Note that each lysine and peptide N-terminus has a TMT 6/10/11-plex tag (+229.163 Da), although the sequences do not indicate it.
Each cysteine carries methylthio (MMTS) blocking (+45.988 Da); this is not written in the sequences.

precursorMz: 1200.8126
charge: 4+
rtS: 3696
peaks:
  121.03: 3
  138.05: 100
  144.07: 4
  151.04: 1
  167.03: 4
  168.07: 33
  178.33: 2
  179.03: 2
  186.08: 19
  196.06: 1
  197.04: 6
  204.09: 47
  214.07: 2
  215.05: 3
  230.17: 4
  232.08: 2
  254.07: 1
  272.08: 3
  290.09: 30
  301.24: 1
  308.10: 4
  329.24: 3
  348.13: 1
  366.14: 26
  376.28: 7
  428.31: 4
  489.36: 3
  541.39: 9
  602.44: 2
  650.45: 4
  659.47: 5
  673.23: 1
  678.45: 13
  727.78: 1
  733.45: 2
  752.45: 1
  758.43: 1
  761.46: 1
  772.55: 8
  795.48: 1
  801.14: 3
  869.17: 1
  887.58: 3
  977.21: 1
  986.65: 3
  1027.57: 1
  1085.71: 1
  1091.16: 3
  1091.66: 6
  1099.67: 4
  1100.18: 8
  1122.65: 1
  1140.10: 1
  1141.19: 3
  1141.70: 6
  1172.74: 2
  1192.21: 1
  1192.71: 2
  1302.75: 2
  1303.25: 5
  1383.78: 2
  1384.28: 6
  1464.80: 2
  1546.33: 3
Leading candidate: VVLHPN[+2601.8945]HSVVDIGLIK - 90%
Molecular formula: C194[13C]8H333N31[15N]2O98
Precursor error: -1.8 ppm
Share of listed intensity explained: 83%
Cleavages seen: 13 of 15
Organism: Mus musculus
Observed mass: 4799.221 Da
Identified fragments:
376.28: y1
489.36: y2
602.44: y3
659.47: y4
772.55: y5
887.58: y6
986.65: y7
1085.71: y8
1172.74: y9
329.24: b1
428.31: b2
541.39: b3
678.45: b4
752.45: y12-NH3++
301.24: a1
650.45: a4
138.05: HexNAc fragment oxonium
144.07: HexNAc fragment oxonium
168.07: HexNAc-2H2O oxonium
186.08: HexNAc-H2O oxonium
204.09: HexNAc oxonium
290.09: NeuGc-H2O oxonium
308.10: NeuGc oxonium
366.14: HexHexNAc oxonium
733.45: Y0+++
801.14: Y1+++
1099.67: Y0++
1302.75: Y2++
1383.78: Y3++
1464.80: Y4++
230.17: intact tag
1100.18: Y0++ M+1
1303.25: Y2++ M+1

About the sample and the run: The sample was sourced from Mus musculus. Enzyme used for proteolysis: trypsin. MS used: Orbitrap Fusion Lumos.